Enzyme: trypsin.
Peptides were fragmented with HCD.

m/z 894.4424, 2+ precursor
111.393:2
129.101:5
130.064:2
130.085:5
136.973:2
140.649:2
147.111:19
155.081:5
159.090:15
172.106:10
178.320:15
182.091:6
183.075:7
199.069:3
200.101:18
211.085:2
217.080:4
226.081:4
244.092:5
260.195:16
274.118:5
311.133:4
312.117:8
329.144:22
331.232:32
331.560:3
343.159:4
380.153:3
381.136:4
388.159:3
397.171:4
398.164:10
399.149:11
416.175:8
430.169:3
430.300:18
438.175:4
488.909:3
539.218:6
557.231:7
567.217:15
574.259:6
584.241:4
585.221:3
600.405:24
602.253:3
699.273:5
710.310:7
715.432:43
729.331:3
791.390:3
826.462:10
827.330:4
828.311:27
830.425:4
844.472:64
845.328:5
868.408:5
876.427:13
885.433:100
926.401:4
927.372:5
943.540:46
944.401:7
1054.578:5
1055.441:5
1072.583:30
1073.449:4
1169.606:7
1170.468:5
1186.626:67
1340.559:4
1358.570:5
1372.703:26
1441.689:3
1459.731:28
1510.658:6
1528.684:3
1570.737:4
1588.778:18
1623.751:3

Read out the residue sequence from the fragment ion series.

At charge 2+, a precursor m/z of 894.4424 gives a neutral mass of 1786.870 Da.

y ions in order from the C-terminus, measured from water plus a proton (19.018):
y1 147.111: +128.093 = K
y2 260.195: +113.084 = L/I
y3 331.232: +71.037 = A
y4 430.300: +99.068 = V
y6 600.405: +170.105 = a mass that would fit A + V, or G + L/I
y7 715.432: +115.027 = a mass that would fit D
y8 844.472: +129.040 = E
y9 943.540: +99.068 = V
y10 1072.583: +129.043 = E
y11 1186.626: +114.043 = N
y12 1372.703: +186.077 = W
y13 1459.731: +87.028 = S
y14 1588.778: +129.047 = E
From the last y ion to the intact peptide (MH+): 199.10 = a mass that would fit A + Q

We read the b series from the N-terminus, starting from a proton (1.007):
b2 200.101: +199.094 = a mass that would fit A + Q
b3 329.144: +129.043 = E
b4 416.175: +87.031 = S
b5 602.253: +186.078 = W
b ion 944.401: +342.148 = a gap (residues unknown)
b ion 1073.449: +129.048 = E
b ion 1358.570: +285.121 = a gap (residues unknown)
b ion 1528.684: +170.114 = a mass that would fit A + V, or G + L/I
Delta mass, final b ion to full peptide (MH+ minus water): 241.18 = a mass that would fit K + L/I

Result: [199.094]ESWNEVE[115.027][170.105]VALK, incomplete where a mass is shown. Read L as L or I.

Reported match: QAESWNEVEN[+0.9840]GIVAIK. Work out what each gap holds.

199.094 Da is QA, whose residues add up to 199.096.
115.027 Da is N[+0.9840], whose residues add up to 115.027.
170.105 Da is GI, whose residues add up to 170.106.
Its calculated mass is 1786.874 Da, and the precursor gives 1786.870.

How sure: almost certain
Peak labels: precursor-H2O++ = 885.433, y11 = 1186.626, y8 = 844.472, y9 = 943.540, y7 = 715.432, y3 = 331.232, y10 = 1072.583, y13 = 1459.731, b7-NH3 = 828.311, y12 = 1372.703, y6 = 600.405, b3 = 329.144, y1 = 147.111, y14 = 1588.778, b2 = 200.101, y4 = 430.300, y2 = 260.195, imm. W = 159.090, b4-NH3 = 399.149, a2 = 172.106, b4-H2O = 398.164, y8-H2O = 826.462, b3-NH3 = 312.117, b4 = 416.175, b2-NH3 = 183.075, y11-NH3 = 1169.606, b8 = 944.401, b2-H2O = 182.091, a5 = 574.259, b8-NH3 = 927.372, b9-H2O = 1055.441, y10-H2O = 1054.578, b6-NH3 = 699.273, internal SW = 274.118, y1-NH3 = 130.085, y1-H2O = 129.101, internal NE = 244.092, b12 = 1358.570, b10-H2O = 1170.468, b12-H2O = 1340.559, b7-H2O = 827.330, b3-H2O = 311.133, b9 = 1073.449, b5-H2O = 584.241, internal NEV = 343.159, internal ES = 217.080, internal NE-H2O = 226.081, b8-H2O = 926.401, b15-H2O = 1623.751, internal WNE = 430.169, b14 = 1528.684, b5 = 602.253, internal ES-H2O = 199.069, internal SWN = 388.159